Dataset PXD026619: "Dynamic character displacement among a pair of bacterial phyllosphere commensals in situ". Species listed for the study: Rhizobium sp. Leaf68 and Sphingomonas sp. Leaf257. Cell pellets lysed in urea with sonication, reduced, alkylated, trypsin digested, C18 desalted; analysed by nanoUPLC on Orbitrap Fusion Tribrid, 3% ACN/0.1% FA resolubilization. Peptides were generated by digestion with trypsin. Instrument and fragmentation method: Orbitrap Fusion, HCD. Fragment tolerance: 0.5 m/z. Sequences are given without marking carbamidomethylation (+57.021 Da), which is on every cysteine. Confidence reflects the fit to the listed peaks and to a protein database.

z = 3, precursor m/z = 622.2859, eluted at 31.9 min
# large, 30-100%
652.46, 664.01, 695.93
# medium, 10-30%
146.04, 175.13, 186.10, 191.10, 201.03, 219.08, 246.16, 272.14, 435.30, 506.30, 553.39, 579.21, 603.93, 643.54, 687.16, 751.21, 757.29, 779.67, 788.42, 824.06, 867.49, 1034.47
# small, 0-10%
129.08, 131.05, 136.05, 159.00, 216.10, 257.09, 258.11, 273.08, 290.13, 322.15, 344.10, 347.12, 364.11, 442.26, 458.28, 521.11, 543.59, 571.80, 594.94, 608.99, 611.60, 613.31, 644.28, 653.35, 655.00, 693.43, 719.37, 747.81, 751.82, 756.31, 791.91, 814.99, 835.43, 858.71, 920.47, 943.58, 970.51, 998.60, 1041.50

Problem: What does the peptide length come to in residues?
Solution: Number of residues: 17.

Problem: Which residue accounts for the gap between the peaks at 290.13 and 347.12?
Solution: Subtraction gives 56.99, which matches the residue mass of glycine (G) (57.02).

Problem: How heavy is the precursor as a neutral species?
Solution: The neutral mass is 1863.836 Da, from (m/z − 1.00728) × 3.

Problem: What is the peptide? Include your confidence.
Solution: MSAGQSPTANYNHALM[Oxidation]R
Confidence in the match: 0.99

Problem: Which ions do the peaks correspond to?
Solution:
Imm-Y	136.05
y1	175.13
a2	191.10
b2-18	201.03
b2	219.08
b3-18	272.14
b3	290.13
y2	322.15
b4	347.12
y3	435.30
y4	506.30
y9^2	553.39
y10-18^2	594.94
y10^2	603.93
y11-18^2 or y5	643.54
y11^2	652.46
y12^2	695.93
y6	757.29
y14^2	788.42
y15-18^2	814.99
y15^2	824.06
y16^2	867.49
y7	920.47
y8	1034.47